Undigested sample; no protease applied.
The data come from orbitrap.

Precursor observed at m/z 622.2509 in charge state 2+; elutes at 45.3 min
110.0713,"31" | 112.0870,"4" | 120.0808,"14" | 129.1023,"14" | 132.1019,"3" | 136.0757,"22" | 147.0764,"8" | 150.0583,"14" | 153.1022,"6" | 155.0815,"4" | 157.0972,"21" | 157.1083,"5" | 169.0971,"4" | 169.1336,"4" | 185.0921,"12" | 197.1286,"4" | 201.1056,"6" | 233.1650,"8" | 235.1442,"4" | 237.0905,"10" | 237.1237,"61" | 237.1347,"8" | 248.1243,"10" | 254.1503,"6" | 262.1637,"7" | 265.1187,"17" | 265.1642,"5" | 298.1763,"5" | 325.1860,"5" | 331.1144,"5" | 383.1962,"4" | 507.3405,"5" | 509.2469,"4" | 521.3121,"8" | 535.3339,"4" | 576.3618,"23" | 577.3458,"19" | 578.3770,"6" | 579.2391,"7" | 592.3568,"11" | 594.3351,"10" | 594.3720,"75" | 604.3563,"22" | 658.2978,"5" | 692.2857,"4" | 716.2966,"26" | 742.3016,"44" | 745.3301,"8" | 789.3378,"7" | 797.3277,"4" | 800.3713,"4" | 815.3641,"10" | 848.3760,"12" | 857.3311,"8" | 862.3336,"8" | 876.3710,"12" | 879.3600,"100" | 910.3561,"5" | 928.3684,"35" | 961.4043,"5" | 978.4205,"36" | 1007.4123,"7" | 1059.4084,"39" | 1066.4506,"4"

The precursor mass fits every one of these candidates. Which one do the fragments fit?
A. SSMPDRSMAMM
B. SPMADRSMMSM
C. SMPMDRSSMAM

Candidate B, SPMADRSMMSM. A count of matched b and y ions gives 1 for A, 11 for B and 3 for C.

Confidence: high
Marked peaks:
112.0870	imm. R-NH3
150.0583	y1
157.0972	a2
185.0921	b2
237.0905	y2
658.2978	b6
742.3016	y6
745.3301	b7
848.3760	a8
857.3311	y7
876.3710	b8
910.3561	y8-H2O
928.3684	y8
1007.4123	b9
1059.4084	y9